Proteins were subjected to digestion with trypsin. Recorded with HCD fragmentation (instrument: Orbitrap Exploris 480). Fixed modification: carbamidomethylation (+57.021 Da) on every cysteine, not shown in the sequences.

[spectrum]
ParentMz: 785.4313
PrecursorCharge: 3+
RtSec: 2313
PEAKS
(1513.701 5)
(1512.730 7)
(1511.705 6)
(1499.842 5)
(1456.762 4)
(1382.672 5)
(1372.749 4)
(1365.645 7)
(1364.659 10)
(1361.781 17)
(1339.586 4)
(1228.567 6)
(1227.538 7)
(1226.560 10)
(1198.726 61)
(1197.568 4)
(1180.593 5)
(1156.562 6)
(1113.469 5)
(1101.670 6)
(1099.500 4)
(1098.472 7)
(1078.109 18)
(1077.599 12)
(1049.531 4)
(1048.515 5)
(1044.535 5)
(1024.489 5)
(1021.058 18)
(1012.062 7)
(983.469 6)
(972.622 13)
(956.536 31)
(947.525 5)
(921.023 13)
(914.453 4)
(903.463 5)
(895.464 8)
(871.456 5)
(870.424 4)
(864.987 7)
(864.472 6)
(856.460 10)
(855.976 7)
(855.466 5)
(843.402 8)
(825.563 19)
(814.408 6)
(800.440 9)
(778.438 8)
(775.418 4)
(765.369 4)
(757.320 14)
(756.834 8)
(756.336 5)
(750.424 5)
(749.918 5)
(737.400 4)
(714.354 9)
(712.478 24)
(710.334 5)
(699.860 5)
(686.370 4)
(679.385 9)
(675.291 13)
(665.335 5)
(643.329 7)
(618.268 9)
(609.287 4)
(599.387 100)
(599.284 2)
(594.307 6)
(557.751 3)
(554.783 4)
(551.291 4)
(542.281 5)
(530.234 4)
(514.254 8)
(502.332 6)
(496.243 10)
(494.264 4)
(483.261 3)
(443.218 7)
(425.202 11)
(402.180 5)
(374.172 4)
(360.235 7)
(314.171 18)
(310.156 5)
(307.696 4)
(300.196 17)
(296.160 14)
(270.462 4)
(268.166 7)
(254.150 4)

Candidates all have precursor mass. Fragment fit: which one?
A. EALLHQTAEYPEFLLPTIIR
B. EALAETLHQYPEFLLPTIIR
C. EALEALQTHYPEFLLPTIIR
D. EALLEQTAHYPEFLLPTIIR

Candidate C, EALEALQTHYPEFLLPTIIR. Matched ions (b and y): 16 for A, 17 for B, 22 for C and 16 for D.

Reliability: very high, 99%
Fragment assignments:
  296.160 b3-H2O
  300.196 y5 2+
  314.171 b3
  374.172 internal PEF
  425.202 b4-H2O
  443.218 b4
  496.243 b5-H2O
  502.332 y4
  514.254 b5
  530.234 internal QTHY
  599.387 y5
  712.478 y6
  749.918 y12 2+
  750.424 y12 2+ 13C
  765.369 b13 2+
  800.440 y13 2+
  825.563 y7
  855.466 y14-H2O 2+
  855.976 y14-NH3 2+
  864.472 y14 2+
  921.023 y15 2+
  947.525 y16-H2O 2+
  956.536 y16 2+
  972.622 y8
  1012.062 y17-H2O 2+
  1021.058 y17 2+
  1077.599 y18 2+
  1078.109 y18 2+ 13C
  1101.670 y9
  1156.562 b10
  1198.726 y10
  1361.781 y11
  1364.659 b12-H2O
  1365.645 b12-NH3
  1382.672 b12
  1511.705 b13-H2O
  1512.730 b13-NH3